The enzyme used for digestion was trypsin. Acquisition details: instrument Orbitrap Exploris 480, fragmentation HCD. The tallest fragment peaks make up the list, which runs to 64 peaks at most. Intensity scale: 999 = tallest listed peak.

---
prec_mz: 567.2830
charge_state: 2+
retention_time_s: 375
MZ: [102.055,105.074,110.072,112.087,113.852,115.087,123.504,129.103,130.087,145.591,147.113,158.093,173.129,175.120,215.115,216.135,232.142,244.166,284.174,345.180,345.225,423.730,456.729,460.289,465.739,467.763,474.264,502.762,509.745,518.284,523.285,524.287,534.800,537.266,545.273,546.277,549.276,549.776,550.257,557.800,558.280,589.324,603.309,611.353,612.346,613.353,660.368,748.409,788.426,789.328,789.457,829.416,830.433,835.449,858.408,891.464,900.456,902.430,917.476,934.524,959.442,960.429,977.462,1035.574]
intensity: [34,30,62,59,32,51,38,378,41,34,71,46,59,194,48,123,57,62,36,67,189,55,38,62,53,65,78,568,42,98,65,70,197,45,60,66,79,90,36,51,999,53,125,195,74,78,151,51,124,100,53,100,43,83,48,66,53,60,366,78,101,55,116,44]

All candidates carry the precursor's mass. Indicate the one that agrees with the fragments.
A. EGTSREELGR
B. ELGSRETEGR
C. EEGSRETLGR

EGTSREELGR, candidate A. The number of matched b and y ions is 10 for A, 5 for B and 7 for C.

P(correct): 0.99
Identified fragments:
102.055	a1+
112.087	imm(R-NH3)
158.093	y1-NH3+
175.120	y1+
215.115	y2-NH3+
232.142	y2+
345.225	y3+
423.730	y7++
465.739	y8-NH3++
474.264	y4+
502.762	y9++
558.280	p-H2O++
603.309	y5+
789.328	b7+
829.416	y7-NH3+
902.430	b8+
959.442	b9+